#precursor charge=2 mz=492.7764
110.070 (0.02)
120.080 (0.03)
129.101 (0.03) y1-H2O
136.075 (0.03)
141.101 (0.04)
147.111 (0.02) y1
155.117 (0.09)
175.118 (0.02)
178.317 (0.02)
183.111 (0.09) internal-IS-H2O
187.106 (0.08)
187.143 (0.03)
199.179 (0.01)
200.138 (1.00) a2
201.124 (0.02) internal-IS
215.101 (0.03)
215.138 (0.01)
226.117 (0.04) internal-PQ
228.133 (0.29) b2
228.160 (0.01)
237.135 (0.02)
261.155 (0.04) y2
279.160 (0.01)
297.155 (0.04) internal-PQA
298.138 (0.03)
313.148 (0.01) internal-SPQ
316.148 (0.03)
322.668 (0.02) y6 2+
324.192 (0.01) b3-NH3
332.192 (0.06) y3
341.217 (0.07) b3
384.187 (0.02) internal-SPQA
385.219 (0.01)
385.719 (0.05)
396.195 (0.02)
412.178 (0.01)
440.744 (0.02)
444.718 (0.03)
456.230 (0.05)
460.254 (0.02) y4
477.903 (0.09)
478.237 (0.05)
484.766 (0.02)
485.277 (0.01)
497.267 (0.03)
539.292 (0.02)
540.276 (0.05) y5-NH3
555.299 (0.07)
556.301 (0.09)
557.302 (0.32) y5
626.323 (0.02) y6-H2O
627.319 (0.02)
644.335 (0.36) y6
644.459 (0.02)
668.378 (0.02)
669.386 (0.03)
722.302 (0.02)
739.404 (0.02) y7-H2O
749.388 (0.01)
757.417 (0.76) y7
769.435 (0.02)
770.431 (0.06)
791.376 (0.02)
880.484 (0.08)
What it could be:
1. NIISPQANK (prob. 99%)
Modified residues: none | Cleavages seen: 7 of 8 | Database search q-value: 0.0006 | Neutral mass: 983.538 Da | Order taken from the database: N1-I2

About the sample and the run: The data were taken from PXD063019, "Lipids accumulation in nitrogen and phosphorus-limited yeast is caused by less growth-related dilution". The study covers Yarrowia lipolytica and Rhodotorula toruloides. The sample: strain: IFO0880; material: cells; method: label-free data-dependent acquisition, Orbitrap Fusion Lumos. For digestion, trypsin was used. Note that fragmentation was by HCD.